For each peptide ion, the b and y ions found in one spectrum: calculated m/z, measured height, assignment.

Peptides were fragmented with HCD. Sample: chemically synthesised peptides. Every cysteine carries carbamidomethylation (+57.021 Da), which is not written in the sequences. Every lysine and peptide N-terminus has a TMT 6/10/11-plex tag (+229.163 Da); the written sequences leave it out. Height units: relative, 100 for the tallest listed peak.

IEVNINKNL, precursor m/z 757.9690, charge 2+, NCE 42
1172.684; 6 (y_8)
1043.641; 5 (y_7)
944.573; 8 (y_6)
912.535; 10 (b_6)
830.530; 7 (y_5)
798.492; 14 (b_5)
717.446; 20 (y_4)
692.422; 3 (b_8++)
685.408; 53 (b_4)
635.400; 4 (b_7++)
603.403; 16 (y_3)
571.365; 29 (b_3)
472.297; 100 (b_2)
343.254; 61 (b_1)
246.145; 2 (y_2)

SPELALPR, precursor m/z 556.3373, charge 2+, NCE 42
840.503; 15 (b_6)
795.472; 43 (y_7)
727.419; 75 (b_5)
698.420; 6 (y_6)
656.382; 62 (b_4)
569.377; 38 (y_5)
543.298; 66 (b_3)
456.293; 15 (y_4)
414.255; 1 (b_2)
398.240; 3 (y_7++)
385.256; 13 (y_3)
317.202; 100 (b_1)
272.172; 81 (y_2)
175.119; 57 (y_1)

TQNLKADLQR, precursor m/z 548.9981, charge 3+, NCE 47
686.403; 14 (b_4)
671.908; 3 (b_8++)
615.366; 55 (b_7++)
602.326; 11 (y_5)
593.859; 4 (y_8++)
573.319; 42 (b_3)
557.853; 3 (b_6++)
531.289; 10 (y_4)
522.334; 16 (b_5++)
459.276; 28 (b_2)
416.262; 89 (y_3)
331.218; 24 (b_1)
303.178; 9 (y_2)
175.119; 100 (y_1)

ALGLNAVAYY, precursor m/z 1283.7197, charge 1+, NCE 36
939.582; 10 (b_8)
868.545; 26 (b_7)
769.477; 68 (b_6)
698.440; 100 (b_5)
584.397; 38 (b_4)
471.313; 63 (b_3)
414.291; 32 (b_2)
345.145; 1 (y_2)
301.207; 44 (b_1)

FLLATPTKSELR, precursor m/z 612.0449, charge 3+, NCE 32
1231.721; 2 (y_9)
1160.684; 3 (y_8)
1059.636; 10 (y_7)
962.583; 2 (y_6)
830.508; 23 (b_11++)
775.492; 13 (b_5)
773.966; 100 (b_10++)
729.448; 25 (y_11++)
709.445; 5 (b_9++)
674.444; 20 (b_4)
672.906; 18 (y_10++)
665.929; 7 (b_8++)
616.364; 15 (y_9++)
603.407; 16 (b_3)
580.845; 8 (y_8++)
530.322; 18 (y_7++)
504.278; 2 (y_4)
490.323; 17 (b_2)
431.271; 1 (y_5++)
377.239; 15 (b_1)
288.203; 62 (y_2)
175.119; 22 (y_1)

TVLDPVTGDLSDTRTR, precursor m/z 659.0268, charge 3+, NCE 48
755.450; 3 (b_5)
658.397; 100 (b_4)
648.342; 1 (y_5)
561.281; 2 (y_10++)
543.370; 27 (b_3)
533.315; 7 (y_4)
430.286; 55 (b_2)
424.733; 9 (y_7++)
368.191; 2 (y_6++)
331.218; 43 (b_1)
276.167; 15 (y_2)
267.161; 26 (y_4++)
216.638; 1 (y_3++)
175.119; 21 (y_1)

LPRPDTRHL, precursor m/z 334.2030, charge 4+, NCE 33
808.488; 2 (b_5)
738.389; 2 (y_6)
641.337; 3 (y_5)
533.322; 19 (b_7++)
526.310; 7 (y_4)
496.275; 12 (y_8++)
455.271; 7 (b_6++)
425.262; 7 (y_3)
404.748; 100 (b_5++)
401.570; 3 (b_8+++)
369.698; 3 (y_6++)
355.884; 22 (b_7+++)
347.234; 3 (b_4++)
343.254; 47 (b_1)
298.708; 21 (b_3++)
269.161; 7 (y_2)
263.658; 38 (y_4++)
213.135; 3 (y_3++)
132.102; 17 (y_1)

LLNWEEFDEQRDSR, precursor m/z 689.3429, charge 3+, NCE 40
1276.641; 3 (b_8)
1014.546; 7 (b_6)
946.455; 2 (b_13++)
902.939; 5 (b_12++)
885.503; 12 (b_5)
862.387; 2 (y_13++)
805.845; 1 (y_12++)
790.380; 3 (y_6)
756.461; 14 (b_4)
748.824; 1 (y_11++)
591.263; 2 (y_9++)
570.381; 42 (b_3)
526.741; 4 (y_8++)
456.338; 19 (b_2)
395.694; 12 (y_6++)
377.178; 8 (y_3)
343.254; 28 (b_1)
331.172; 8 (y_5++)
262.151; 100 (y_2)
175.119; 20 (y_1)